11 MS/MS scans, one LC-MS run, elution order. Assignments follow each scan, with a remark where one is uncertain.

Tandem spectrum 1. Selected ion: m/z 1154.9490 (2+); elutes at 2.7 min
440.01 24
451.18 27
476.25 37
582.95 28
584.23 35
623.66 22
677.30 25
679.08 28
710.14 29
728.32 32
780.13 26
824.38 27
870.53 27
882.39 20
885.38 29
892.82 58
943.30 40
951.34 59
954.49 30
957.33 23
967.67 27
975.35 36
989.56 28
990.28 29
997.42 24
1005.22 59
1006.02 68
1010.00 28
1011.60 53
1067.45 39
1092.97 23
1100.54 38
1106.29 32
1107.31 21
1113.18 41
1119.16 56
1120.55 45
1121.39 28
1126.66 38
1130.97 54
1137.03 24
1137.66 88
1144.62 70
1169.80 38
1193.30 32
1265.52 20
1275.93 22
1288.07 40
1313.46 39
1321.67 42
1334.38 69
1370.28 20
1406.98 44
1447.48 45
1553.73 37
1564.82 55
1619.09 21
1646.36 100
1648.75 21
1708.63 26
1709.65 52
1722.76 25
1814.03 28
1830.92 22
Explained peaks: -
Candidate peptides: not identified

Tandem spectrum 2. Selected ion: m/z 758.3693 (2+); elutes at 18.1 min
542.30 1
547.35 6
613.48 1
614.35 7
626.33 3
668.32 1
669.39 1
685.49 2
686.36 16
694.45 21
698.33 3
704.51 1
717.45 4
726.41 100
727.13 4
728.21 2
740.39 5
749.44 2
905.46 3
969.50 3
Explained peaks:
| m/z | ion |
|---|---|
| 547.35 | y5 |
| 969.50 | b7 |
| 749.44 | p-H2O++ |
Candidate peptides:
1) [+229.1629]-TM[+15.9949]ATM[+15.9949]GDTLASR: tentative

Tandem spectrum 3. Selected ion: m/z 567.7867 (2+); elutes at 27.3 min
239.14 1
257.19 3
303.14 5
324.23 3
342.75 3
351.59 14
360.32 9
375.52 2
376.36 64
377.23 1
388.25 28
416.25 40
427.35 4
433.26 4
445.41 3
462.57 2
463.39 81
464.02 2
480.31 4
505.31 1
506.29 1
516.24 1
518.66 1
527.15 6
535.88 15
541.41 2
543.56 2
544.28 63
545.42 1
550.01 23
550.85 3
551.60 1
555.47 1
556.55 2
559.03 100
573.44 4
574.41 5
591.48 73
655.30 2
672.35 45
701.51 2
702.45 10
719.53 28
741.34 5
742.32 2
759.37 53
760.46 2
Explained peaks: -
Candidate peptides: no reliable match

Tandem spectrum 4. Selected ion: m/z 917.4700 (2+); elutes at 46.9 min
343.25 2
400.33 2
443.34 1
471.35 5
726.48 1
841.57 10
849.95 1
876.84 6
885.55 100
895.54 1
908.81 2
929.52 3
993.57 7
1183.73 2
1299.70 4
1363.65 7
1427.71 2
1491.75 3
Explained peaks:
| m/z | ion |
|---|---|
| 841.57 | b7 |
| 1363.65 | y12 |
| 993.57 | y8 |
| 471.35 | b3 |
| 1491.75 | y14 |
| 1183.73 | b10 |
| 400.33 | b2 |
| 343.25 | b1 |
| 443.34 | a3 |
| 726.48 | b6 |
Candidate peptides:
1) [+229.1629]-IGAPSADQTLTNM[+15.9949]NR: fairly confident
Calculated mass: 1832.9254 Da
Mass error: +0.1 ppm
Intensity explained: 25%
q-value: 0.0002
Organism: Homo sapiens

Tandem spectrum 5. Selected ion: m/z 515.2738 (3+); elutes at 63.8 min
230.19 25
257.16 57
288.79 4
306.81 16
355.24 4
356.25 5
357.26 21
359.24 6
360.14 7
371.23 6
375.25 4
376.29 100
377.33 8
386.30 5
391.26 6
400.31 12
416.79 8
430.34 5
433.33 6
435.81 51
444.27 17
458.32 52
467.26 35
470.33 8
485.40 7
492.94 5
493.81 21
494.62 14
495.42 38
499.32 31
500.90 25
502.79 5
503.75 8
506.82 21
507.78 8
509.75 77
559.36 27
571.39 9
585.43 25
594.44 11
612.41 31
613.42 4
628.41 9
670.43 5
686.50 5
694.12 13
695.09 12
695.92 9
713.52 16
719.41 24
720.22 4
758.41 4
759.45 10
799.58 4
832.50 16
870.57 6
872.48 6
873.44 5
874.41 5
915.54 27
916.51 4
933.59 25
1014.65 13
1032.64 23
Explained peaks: -
Candidate peptides: no reliable match

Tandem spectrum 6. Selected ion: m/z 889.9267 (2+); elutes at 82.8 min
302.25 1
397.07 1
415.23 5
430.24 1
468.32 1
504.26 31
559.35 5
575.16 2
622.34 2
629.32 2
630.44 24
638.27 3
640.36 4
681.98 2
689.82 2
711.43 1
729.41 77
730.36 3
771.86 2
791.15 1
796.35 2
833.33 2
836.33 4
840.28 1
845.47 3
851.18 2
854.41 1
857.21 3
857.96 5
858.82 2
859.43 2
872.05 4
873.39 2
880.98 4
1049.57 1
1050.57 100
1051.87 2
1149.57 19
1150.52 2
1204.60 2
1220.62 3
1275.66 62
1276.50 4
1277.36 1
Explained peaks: -
Candidate peptides: not identified

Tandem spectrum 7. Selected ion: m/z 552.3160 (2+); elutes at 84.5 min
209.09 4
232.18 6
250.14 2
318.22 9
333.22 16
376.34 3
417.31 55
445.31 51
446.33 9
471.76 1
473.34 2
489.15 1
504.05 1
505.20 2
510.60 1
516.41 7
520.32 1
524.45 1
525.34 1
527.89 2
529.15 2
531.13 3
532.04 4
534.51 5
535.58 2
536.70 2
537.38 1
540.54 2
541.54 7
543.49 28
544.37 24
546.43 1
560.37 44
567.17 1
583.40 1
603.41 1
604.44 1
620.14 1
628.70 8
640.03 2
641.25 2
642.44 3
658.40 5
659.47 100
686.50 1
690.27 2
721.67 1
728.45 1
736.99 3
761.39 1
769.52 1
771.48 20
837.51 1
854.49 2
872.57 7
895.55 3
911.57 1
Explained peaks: -
Candidate peptides: none found

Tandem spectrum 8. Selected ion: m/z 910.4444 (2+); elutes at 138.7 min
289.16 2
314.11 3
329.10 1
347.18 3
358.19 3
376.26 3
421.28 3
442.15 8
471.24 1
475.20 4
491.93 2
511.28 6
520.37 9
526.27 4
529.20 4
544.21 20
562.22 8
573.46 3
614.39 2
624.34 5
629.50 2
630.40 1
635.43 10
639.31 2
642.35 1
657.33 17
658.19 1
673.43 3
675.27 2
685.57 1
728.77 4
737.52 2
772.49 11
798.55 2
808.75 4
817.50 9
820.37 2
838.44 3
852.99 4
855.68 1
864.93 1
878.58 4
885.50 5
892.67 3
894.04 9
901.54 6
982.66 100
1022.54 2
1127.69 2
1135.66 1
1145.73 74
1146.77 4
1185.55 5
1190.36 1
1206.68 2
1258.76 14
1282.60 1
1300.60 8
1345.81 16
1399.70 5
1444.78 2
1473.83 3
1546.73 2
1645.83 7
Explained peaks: -
Candidate peptides: none found

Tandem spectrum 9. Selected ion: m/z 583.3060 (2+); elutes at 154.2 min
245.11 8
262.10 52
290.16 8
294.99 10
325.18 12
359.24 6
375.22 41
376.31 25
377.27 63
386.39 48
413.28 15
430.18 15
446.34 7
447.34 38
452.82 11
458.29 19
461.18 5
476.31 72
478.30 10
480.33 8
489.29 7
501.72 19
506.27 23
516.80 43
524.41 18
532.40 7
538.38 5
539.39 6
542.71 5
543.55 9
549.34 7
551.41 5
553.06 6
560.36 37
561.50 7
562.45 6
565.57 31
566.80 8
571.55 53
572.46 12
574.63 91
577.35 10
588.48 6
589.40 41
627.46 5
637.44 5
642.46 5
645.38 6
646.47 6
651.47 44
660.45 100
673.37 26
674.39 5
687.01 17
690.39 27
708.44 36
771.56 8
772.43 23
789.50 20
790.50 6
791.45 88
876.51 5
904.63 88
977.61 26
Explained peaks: -
Candidate peptides: unidentified

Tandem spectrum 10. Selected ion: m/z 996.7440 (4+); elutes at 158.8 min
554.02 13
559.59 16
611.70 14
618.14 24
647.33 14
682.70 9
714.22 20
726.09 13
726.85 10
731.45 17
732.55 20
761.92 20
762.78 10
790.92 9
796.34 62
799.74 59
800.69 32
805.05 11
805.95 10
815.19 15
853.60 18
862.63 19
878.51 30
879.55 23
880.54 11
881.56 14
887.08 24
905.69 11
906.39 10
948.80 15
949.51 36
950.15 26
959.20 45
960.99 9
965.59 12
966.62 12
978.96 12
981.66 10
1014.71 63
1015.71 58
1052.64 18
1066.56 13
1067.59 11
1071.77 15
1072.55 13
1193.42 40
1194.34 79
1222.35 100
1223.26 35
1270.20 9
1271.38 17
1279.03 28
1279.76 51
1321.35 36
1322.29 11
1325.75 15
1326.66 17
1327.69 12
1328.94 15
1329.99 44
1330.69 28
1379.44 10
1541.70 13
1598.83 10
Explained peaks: -
Candidate peptides: unknown

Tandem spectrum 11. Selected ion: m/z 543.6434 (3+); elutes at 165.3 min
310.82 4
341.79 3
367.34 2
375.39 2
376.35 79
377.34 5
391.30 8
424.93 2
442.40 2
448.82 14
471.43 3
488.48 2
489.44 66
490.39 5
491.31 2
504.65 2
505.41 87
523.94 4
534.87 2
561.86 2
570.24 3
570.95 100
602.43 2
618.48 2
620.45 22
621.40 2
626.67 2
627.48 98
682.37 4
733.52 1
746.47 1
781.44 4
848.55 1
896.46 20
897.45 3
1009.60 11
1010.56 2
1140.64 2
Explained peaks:
| m/z | ion |
|---|---|
| 570.95 | b8++ |
| 627.48 | b9++ |
| 505.41 | b7++ |
| 376.35 | y1 |
| 489.44 | y2 |
| 620.45 | y3 |
| 896.46 | b6 |
| 448.82 | b6++ |
| 1009.60 | b7 |
| 391.30 | b5++ |
| 490.39 | y2 iso1 |
| 377.34 | y1 iso1 |
| 682.37 | b4 |
| 781.44 | b5 |
| 310.82 | y3++ |
| 471.43 | y2-H2O |
| 897.45 | b6 iso1 |
| 602.43 | y3-H2O |
| 424.93 | y5++ |
| 621.40 | y3 iso1 |
| 618.48 | b9-H2O++ |
| 1010.56 | b7 iso1 |
| 1140.64 | b8 |
| 733.52 | y4 |
| 848.55 | y5 |
Candidate peptides:
1) [+229.1629]-AM[+15.9949]YAVDLMLK[+229.1629]: confident
Calculated mass: 1627.9083 Da
Mass error: +0.0 ppm
Intensity explained: 95%
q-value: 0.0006
Organism: Homo sapiens

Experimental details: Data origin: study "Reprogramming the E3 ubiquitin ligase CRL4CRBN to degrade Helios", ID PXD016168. This one is from Homo sapiens. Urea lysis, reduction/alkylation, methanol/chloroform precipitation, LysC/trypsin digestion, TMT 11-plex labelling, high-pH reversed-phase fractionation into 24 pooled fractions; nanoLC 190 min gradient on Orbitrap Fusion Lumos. Conditions of this sample: run type: fraction series; strain: Jurkat; material: cells; health: T-cell acute lymphoblastic leukemia cell line; time: 4 hours; tmt channels: vehicle (DMSO) x3, ALV1 1 µM, ALV2 1 µM; fraction: 24. Proteins were proteolysed with trypsin. Note that the data were acquired on Orbitrap Fusion Lumos with CID fragmentation. Fragment tolerance: 0.5 m/z.